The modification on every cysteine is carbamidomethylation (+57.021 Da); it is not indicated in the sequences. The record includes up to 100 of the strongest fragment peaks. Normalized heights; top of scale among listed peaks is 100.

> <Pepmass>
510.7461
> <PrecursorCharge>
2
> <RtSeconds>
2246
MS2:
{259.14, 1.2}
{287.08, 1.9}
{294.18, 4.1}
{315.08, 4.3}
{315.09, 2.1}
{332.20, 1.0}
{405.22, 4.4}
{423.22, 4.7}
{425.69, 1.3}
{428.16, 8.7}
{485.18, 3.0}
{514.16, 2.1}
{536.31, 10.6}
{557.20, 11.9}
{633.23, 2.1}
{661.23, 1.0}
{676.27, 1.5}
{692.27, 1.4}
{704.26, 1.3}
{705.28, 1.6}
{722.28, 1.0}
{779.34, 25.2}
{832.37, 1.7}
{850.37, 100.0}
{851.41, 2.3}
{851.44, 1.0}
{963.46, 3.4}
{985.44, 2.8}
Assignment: GIAY[Phospho]IEFK
Certainty: 0.99
Mods: phosphorylation on Y4 | Elemental formula: C46H70N9O15P | Mass error: +4.6 ppm | From protein: Nucleolin (NCL, P19338) | Position in protein: 430-437 | Organism: Homo sapiens | Observed mass: 1019.478 Da
Fragment ions: y2 294.18, y3-H2O 405.22, y3 423.22, y6++ 425.69, internal IAY[Phospho] 428.16, b4 485.18, y4 536.31, internal AY[Phospho]IE 557.20, internal Y[Phospho]IEF 633.23, y5 779.34, y6-H2O 832.37, y6 850.37, y7 963.46

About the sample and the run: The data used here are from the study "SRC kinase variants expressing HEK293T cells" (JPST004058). The sample was taken from Homo sapiens. Conditions of this sample: strain: HEK293T; material: cell lysate; extract: TiO2 phosphopeptide enrichment. The enzyme used for digestion was trypsin.